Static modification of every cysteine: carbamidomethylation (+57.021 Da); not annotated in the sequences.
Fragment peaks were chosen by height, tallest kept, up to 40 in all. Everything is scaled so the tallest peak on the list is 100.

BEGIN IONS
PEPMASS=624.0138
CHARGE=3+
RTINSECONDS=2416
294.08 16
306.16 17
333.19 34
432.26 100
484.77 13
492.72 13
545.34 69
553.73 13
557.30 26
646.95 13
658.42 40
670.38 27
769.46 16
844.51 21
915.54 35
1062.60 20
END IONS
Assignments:
432.26,y4
545.34,y5
658.42,y6
333.19,y3
670.38,b7
557.30,b6
769.46,y7-17
Proposed sequence: TGDLGLLLEDGQLIVTGR
Assignment confidence: 0.90
Other candidates: none
Theoretical neutral mass: 1869.0207 Da | Explained intensity: 66% | Bonds covered: 6 of 17 | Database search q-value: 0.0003 | From protein: Non-ribosomal peptide synthetase/polyketide synthase (MXAN_3779, Q1D5W2) | Location: 441-458

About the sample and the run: This one is from Myxococcus xanthus DK 1622. Sample conditions: strain: DK1622 background; material: cells. Proteins were subjected to digestion with trypsin. Acquisition: HCD on Orbitrap Exploris 480.